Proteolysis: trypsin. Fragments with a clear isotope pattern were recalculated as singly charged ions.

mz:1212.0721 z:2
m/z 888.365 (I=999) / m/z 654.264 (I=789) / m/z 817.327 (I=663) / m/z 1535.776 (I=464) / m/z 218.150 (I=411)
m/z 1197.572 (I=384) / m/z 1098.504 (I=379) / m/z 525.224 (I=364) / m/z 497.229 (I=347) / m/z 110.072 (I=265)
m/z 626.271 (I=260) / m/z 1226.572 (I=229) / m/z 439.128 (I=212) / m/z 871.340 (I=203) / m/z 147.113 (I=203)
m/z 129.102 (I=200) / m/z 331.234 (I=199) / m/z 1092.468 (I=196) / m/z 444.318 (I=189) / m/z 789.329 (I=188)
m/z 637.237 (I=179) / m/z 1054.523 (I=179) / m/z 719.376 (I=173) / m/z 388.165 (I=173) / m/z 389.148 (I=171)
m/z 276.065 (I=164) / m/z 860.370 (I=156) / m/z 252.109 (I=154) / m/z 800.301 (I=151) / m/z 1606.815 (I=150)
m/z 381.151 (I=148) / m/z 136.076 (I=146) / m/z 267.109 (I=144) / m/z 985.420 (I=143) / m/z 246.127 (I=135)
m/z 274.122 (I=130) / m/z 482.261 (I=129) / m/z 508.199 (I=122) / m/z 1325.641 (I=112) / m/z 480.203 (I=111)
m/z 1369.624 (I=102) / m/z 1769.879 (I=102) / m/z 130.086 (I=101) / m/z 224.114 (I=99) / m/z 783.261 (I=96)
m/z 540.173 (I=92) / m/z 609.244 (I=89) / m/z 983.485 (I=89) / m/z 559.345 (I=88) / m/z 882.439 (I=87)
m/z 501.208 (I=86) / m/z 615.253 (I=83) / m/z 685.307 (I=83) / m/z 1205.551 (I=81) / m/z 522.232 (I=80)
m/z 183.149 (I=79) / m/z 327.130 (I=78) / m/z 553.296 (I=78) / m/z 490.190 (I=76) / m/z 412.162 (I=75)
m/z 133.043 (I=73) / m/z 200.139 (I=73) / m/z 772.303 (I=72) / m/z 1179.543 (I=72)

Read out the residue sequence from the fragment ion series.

Neutral precursor mass: 2422.130 Da, from m/z 1212.0721 at charge 2+.

y series, read from the C-terminus, beginning at water plus a proton (19.018):
y1 147.113: +128.095 = K
y2 218.150: +71.037 = A
y3 331.234: +113.084 = L/I
y4 444.318: +113.084 = L/I
y5 559.345: +115.027 = D
y6 719.376: +160.031 = C(+57.02)
y7 882.439: +163.063 = Y
y8 983.485: +101.046 = T
y9 1054.523: +71.038 = A
y11 1226.572: +172.049 = a gap that could be D + G
y12 1325.641: +99.069 = V
y14 1535.776: +210.135 = a gap that could be L/I + P
y15 1606.815: +71.039 = A
y16 1769.879: +163.064 = Y
Beyond the last y ion, up to the whole peptide (MH+): 653.26 = a gap (residues unknown)

Start at 1.007 (a proton) and follow the b series from the N-terminus:
b2 274.122: +273.115 = a gap that could be C(+57.02) + L/I, or S + W
b3 388.165: +114.043 = N
b4 525.224: +137.059 = H
b5 654.264: +129.040 = E
b6 817.327: +163.063 = Y
b7 888.365: +71.038 = A
b8 985.420: +97.055 = P
b9 1098.504: +113.084 = L/I
b10 1197.572: +99.068 = V
b12 1369.624: +172.052 = a gap that could be D + G

From these steps alone: [273.115]NHEYAPLV[172.052]ATYC[Carbamidomethyl]DLLAK. L stands for leucine or isoleucine, which have the same mass.

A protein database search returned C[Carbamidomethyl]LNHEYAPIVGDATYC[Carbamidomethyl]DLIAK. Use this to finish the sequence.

273.115: C[Carbamidomethyl]L, 273.115 by calculation
172.052: GD, 172.048 by calculation
Whole peptide: calculated 2422.130 Da, measured 2422.130.

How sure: confident
Peaks accounted for: 147.113 y1 +K | 218.150 y2 +A | 331.234 y3 +I | 444.318 y4 +L | 559.345 y5 +D | 719.376 y6 +C[Carbamidomethyl] | 882.439 y7 +Y | 983.485 y8 +T | 1054.523 y9 +A | 1226.572 y11 +GD | 1325.641 y12 +V | 1535.776 y14 +PI | 1606.815 y15 +A | 1769.879 y16 +Y | 274.122 b2 +C[Carbamidomethyl]L | 388.165 b3 +N | 525.224 b4 +H | 654.264 b5 +E | 817.327 b6 +Y | 888.365 b7 +A | 985.420 b8 +P | 1098.504 b9 +I | 1197.572 b10 +V | 1369.624 b12 +GD | 129.102 y1-H2O | 130.086 y1-NH3 | 200.139 y2-H2O | 508.199 b4-NH3 | 637.237 b5-NH3 | 800.301 b6-NH3 | 871.340 b7-NH3 | 133.043 a1 | 246.127 a2 | 497.229 a4 | 626.271 a5 | 860.370 a7 | 224.114 NH-CO internal | 252.109 NH internal | 267.109 HE internal | 276.065 C[Carbamidomethyl]D internal | 381.151 NHE internal | 389.148 C[Carbamidomethyl]DL internal | 439.128 YC[Carbamidomethyl]D internal | 482.261 PIVGD internal | 501.208 HEYA internal | 540.173 TYC[Carbamidomethyl]D internal | 553.296 PIVGDA internal | 110.072 immonium H | 136.076 immonium Y